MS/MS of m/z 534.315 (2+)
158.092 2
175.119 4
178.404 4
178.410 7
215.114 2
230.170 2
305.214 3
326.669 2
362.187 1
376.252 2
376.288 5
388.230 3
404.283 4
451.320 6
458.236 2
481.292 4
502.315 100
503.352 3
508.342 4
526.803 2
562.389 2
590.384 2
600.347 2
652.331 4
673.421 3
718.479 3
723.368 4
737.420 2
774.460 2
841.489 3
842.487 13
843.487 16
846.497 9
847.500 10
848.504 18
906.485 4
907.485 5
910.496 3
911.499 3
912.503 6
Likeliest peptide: [TMTpro]-VVSM[Oxidation]VGR (prob. 90%)
Modified residues: a TMTpro tag on the N-terminus and oxidation on M4; Protein: DNA polymerase delta catalytic subunit (POLD1, P28340); Neutral mass: 1066.615 Da; Residues whose order the peaks leave open: V5-G6
Fragment annotation: y1-NH3 (158.092), y1 (175.119), y2-NH3 (215.114), intact tag (305.214), a1 (376.288), b1 (404.283), precursor-CH4SO++ (502.315), b2 (503.352), a3 (562.389), b3 (590.384), y6-CH4SO (600.347), b4-CH4SO (673.421), b4 (737.420)

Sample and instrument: Organism of origin: Homo sapiens. The digesting enzyme was trypsin. Spectra were recorded on Orbitrap Fusion Lumos using HCD fragmentation.